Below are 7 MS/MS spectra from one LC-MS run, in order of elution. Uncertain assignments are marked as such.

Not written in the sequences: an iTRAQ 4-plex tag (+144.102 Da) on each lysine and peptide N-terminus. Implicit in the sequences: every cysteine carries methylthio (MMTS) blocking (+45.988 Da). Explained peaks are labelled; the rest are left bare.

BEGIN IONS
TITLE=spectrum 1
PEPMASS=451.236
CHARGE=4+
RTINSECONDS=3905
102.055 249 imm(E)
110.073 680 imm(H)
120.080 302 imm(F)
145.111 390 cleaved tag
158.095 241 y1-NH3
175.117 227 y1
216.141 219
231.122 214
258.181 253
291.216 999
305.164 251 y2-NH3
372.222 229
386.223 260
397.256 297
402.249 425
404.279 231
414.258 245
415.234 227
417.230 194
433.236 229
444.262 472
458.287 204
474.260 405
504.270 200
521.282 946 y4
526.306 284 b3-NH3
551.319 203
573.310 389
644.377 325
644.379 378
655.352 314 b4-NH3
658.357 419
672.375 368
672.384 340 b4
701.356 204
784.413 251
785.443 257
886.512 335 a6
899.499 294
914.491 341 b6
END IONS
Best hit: LREELEETHAQFR
Estimated confidence: 90%

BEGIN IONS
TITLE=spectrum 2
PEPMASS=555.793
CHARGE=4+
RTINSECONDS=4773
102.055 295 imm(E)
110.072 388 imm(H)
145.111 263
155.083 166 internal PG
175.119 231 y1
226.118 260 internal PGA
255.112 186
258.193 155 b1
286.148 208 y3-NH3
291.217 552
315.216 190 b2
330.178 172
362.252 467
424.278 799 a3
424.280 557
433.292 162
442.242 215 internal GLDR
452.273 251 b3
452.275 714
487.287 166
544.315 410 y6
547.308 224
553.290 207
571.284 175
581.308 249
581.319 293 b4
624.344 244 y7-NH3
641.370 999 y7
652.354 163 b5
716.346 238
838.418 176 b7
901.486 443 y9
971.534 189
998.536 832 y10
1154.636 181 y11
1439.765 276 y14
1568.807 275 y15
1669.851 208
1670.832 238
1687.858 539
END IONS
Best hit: LGHEAEGLDRPPYPGALGAR
Estimated confidence: 99%

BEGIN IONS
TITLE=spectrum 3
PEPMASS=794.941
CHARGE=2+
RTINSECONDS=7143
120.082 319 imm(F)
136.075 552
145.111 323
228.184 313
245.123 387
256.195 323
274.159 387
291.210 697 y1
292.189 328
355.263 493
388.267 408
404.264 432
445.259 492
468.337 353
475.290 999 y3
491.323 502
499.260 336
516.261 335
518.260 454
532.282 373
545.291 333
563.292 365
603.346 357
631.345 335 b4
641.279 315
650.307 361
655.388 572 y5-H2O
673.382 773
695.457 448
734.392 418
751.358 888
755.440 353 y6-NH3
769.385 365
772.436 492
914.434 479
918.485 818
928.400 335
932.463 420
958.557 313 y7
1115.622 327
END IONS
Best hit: EPFIWVPTPSK
Estimated confidence: 85%

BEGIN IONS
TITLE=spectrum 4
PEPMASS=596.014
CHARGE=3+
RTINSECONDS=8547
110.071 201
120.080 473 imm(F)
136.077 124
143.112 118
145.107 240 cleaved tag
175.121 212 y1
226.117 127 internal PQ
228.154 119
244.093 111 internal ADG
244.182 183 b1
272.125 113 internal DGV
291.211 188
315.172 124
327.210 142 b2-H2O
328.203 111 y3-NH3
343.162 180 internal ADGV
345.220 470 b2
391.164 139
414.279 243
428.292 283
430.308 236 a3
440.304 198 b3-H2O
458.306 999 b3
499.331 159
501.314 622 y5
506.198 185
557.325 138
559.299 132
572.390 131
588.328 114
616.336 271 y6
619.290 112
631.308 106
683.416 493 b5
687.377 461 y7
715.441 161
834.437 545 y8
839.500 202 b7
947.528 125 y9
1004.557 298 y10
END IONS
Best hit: VTLPQVGIFADGVAVR
Estimated confidence: 99%

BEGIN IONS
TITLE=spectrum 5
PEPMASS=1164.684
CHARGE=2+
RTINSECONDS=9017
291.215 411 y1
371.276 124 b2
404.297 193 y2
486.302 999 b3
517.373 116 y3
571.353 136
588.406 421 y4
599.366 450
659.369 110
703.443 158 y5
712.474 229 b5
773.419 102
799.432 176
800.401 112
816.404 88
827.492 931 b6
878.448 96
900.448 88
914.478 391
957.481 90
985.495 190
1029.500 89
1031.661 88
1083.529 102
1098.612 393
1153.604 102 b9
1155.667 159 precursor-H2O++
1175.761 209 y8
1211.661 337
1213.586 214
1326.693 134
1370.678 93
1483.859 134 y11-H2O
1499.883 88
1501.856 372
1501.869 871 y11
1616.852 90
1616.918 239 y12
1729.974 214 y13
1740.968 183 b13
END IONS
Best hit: LLDILDPNDKTVDALIK
Estimated confidence: 99%

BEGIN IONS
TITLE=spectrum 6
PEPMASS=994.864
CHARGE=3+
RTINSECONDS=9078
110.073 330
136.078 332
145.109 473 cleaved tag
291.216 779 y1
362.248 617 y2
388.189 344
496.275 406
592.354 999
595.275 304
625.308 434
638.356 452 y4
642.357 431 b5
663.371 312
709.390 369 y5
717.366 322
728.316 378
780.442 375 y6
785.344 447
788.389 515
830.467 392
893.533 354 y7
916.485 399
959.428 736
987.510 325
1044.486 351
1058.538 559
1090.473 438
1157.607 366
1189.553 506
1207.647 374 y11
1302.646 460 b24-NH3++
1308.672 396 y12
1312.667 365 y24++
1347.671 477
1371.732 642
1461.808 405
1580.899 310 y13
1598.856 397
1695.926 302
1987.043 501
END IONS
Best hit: LTPADFAGDAGELKTGADALAAFEAK
Estimated confidence: 90%

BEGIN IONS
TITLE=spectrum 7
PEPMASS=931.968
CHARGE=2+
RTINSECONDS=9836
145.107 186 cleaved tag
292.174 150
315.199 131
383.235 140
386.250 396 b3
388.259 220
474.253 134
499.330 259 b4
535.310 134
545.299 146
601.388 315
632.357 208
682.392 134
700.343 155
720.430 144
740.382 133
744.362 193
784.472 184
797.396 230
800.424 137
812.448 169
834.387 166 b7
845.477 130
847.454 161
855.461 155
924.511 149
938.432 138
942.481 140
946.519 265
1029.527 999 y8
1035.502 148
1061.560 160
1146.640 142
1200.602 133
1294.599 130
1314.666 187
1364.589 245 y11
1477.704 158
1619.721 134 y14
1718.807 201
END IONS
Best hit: VAALACDPSEWLLER
Estimated confidence: 60%

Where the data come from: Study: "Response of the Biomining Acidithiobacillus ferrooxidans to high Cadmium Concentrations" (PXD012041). The biological material was derived from Acidithiobacillus ferrooxidans ATCC 53993. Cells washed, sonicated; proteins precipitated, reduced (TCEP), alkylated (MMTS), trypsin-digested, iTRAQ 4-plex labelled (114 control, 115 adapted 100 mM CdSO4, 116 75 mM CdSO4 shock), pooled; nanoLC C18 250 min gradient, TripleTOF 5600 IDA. Recorded for this sample: strain: ATCC 53993; material: cells; itraq mix: control (114), adapted to 100 mM CdSO4 (115), 60 min shock in 75 mM CdSO4 (116). Proteins were proteolysed with trypsin. The instrument was TripleTOF 5600.